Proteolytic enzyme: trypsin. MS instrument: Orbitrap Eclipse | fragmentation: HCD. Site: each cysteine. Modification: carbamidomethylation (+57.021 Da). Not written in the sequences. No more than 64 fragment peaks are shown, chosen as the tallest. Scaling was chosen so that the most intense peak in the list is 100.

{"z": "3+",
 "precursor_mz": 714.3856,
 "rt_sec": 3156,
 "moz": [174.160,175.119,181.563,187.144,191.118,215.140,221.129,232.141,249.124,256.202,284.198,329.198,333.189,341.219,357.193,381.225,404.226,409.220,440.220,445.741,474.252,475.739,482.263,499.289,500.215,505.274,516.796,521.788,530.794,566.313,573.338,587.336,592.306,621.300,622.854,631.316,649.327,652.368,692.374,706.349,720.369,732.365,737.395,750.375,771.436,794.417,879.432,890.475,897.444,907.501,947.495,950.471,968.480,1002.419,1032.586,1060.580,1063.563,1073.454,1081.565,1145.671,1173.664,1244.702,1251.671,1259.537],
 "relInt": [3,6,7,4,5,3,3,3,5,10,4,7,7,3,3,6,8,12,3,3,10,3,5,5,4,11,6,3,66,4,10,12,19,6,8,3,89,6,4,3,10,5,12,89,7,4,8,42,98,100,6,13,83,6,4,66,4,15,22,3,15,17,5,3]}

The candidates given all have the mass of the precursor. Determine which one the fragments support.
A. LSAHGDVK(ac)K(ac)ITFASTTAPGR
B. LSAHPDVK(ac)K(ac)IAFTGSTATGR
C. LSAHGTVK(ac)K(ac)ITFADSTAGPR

LSAHPDVK(ac)K(ac)IAFTGSTATGR, choice B.

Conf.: 0.90
Assigned peaks:
- y1, 175.119
- int. FT-28, 221.129
- y2, 232.141
- int. FT, 249.124
- int. K(ac)I-28, 256.202
- int. K(ac)I, 284.198
- y3, 333.189
- int. K(ac)K(ac), 341.219
- a4, 381.225
- y4, 404.226
- b4, 409.220
- y9-18^2, 440.220
- b8^2, 445.741
- y10-18^2, 475.739
- int. PDVK(ac), 482.263
- y5, 505.274
- b9-18^2, 521.788
- b9^2, 530.794
- b10^2, 587.336
- y6, 592.306
- b6, 621.300
- b11^2, 622.854
- y7-18, 631.316
- y7, 649.327
- int. PDVK(ac)K(ac), 652.368
- a7, 692.374
- b7, 720.369
- y8-18, 732.365
- y8, 750.375
- y9-18, 879.432
- b8, 890.475
- y9, 897.444
- y10-18, 950.471
- y10, 968.480
- a9, 1032.586
- b9, 1060.580
- y11-18, 1063.563
- y11, 1081.565
- a10, 1145.671
- b10, 1173.664
- b11, 1244.702
- y12, 1251.671